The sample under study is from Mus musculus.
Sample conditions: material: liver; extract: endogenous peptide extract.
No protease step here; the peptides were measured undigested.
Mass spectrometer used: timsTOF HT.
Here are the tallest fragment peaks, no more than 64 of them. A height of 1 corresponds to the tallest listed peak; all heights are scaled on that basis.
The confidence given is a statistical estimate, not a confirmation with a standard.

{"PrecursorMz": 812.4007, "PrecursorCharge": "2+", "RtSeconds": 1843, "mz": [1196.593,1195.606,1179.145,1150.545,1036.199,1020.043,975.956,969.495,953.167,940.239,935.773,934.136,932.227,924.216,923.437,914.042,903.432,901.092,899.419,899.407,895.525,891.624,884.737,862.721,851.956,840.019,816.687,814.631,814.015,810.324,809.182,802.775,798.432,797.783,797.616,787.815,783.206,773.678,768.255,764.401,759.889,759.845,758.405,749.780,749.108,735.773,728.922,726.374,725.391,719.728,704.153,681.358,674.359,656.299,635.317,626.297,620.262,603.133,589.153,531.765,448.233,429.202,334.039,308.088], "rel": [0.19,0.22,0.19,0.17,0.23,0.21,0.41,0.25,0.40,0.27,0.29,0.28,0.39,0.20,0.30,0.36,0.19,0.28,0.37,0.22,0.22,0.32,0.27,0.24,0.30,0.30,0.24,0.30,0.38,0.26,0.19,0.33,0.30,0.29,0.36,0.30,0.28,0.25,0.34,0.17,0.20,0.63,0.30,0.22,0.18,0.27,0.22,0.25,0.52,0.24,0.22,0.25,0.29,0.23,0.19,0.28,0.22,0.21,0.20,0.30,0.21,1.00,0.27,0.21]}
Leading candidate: KDVGEPVPFPEPPES, highly likely
Chemical formula: C74H110N16O25; Monoisotopic mass: 1622.7828 Da; Bond coverage: 4 of 14; Species: Mus musculus
Matched peaks: y4 (429.202), y8 (899.419), b7 (725.391), b9 (969.495), b11 (1195.606), b14++ (759.889)